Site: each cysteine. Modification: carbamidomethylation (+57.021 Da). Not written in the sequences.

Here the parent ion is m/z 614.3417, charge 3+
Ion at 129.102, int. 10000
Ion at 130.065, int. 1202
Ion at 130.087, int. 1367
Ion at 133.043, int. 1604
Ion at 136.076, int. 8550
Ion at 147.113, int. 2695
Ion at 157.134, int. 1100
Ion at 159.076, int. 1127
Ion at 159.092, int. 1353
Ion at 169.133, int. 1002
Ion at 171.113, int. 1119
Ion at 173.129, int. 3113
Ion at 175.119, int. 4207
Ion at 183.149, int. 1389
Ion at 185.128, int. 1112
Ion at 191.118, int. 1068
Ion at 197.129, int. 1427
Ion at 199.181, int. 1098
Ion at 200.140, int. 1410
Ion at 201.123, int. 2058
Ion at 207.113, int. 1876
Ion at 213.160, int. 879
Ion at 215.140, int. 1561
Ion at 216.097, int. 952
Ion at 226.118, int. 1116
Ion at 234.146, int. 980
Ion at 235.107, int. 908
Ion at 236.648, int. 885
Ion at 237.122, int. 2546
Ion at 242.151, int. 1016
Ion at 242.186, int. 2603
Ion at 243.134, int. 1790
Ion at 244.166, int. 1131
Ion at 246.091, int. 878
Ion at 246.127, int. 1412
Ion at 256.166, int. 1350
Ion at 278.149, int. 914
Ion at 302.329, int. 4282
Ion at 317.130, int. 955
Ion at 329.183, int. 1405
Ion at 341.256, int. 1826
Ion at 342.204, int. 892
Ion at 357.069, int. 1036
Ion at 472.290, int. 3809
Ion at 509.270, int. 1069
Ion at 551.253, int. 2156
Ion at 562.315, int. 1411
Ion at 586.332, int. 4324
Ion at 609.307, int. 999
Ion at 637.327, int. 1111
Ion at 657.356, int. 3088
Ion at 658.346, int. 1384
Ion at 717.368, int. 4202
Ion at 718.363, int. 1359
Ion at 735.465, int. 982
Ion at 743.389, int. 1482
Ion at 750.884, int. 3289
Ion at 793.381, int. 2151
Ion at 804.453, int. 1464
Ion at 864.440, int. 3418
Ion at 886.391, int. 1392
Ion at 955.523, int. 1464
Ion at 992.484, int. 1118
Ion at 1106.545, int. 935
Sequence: LKVPPTVNQFMNPISR [99%]
Modified residues: none | Calculated mass: 1840.0029 Da | Precursor error: +0.2 ppm | Bond coverage: 9 of 15 | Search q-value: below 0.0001 | From protein: 60S ribosomal protein L7a (QR46_2865, A0A132NTZ9) | Species: Giardia duodenalis | Observed mass: 1840.003 Da | Stretches of unproven order: L1-K2, P4-V7, P13-S15
Marked peaks: 586.332 -> y5, 175.119 -> y1, 717.368 -> y6, 472.290 -> y4, 864.440 -> y7, 750.884 -> y13++, 242.186 -> b2, 341.256 -> b3, 992.484 -> y8, 637.327 -> int PPTVNQ, 509.270 -> int PPTVN, 735.465 -> b7, 1106.545 -> y9, 236.648 -> y4++

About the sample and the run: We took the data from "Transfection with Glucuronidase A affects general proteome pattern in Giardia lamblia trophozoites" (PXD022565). Source organism: Giardia duodenalis assemblage B. Sample details: strain: WBC6; material: trophozoites; genotype: wild type (untransfected); medium: modified TYI-S-33. Proteins were digested with trypsin. How were the spectra acquired? On Q Exactive HF, using HCD.